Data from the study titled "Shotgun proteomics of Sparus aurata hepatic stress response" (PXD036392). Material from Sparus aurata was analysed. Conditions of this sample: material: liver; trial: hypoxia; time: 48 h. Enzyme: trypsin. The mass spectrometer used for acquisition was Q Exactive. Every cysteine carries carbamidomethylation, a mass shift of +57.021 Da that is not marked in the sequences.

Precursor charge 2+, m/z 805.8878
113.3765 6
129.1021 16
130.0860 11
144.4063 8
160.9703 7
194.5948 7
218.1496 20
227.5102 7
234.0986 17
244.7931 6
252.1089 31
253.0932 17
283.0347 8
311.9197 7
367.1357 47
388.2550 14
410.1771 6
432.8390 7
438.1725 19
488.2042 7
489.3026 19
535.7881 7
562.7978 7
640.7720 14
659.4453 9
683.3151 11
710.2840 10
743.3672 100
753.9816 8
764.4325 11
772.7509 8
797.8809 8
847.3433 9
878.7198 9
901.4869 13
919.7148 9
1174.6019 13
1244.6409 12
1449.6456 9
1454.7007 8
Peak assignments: 218.1496 [y2+ +AK], 388.2550 [y4+ +GI], 489.3026 [y5+ +T], 764.4325 [y7+ +QF], 901.4869 [y8+ +H], 1244.6409 [y12+], 252.1089 [b3+ +GGH], 367.1357 [b4+ +D], 438.1725 [b5+ +A], 710.2840 [b8+ +GSQ], 847.3433 [b9+ +H], 488.2042 [b10++ +Q], 640.7720 [b13++ +FTG], 129.1021 [y1-H2O+], 130.0860 [y1-NH3+], 234.0986 [b3-H2O+], 410.1771 [a5+], 253.0932 [int(HD)]
Best match: GGHDAGSQHQFTGIAK [firm]
Mods: none
Chemical formula: C68H103N23O23
Error: +0.8 ppm
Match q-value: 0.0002
Protein match: ATP synthase membrane subunit k (atp5md, A0A671UAD0)
Location: 2-17
Measured neutral mass: 1609.761 Da
Stretches of unproven order: G1-H3, G6-Q8, A15-K16